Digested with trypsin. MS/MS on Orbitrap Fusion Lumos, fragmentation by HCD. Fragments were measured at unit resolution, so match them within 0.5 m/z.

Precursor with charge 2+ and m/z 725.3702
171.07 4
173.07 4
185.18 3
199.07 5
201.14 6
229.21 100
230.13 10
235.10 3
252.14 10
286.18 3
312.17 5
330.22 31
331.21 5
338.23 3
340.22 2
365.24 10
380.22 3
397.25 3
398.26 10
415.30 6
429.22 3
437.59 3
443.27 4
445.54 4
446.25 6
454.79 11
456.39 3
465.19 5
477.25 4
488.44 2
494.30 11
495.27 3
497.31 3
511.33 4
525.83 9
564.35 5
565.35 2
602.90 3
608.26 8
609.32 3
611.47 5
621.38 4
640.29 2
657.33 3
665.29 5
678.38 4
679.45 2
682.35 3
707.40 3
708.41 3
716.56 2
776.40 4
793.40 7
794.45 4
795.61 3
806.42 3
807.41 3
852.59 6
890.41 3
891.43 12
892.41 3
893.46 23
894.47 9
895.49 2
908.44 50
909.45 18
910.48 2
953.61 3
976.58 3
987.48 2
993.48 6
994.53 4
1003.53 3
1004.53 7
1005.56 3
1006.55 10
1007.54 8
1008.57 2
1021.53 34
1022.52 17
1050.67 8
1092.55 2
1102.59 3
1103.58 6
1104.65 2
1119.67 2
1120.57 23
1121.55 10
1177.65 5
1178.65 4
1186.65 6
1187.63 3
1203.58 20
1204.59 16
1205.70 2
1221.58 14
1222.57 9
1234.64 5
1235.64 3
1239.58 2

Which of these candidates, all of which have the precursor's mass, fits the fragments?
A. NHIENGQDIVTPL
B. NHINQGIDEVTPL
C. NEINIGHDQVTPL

Best fit: A
b and y ions matched to peaks: 18 for A, 12 for B and 9 for C.

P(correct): 0.99
What each peak is:
229.21 y2
908.44 b8
1021.53 b9
330.22 y3
1120.57 b10
1203.58 b11-18
909.45 b8 13C
1022.52 b9 13C
1221.58 b11
891.43 b8-17
454.79 b8(2+)
494.30 b4
1121.55 b10 13C
365.24 b3
252.14 b2
1222.57 b11 13C
608.26 b5
1004.53 b9-17
793.40 b7
1103.58 b10-17
993.48 a9
665.29 b6
794.45 b7 13C
477.25 b4-17
776.40 b7-17
890.41 b8-18
892.41 b8-17 13C
235.10 b2-17
495.27 b4 13C
657.33 y6
1102.59 b10-18
1005.56 b9-17 13C
1003.53 b9-18
609.32 b5 13C
429.22 y4
1104.65 b10-17 13C
1092.55 a10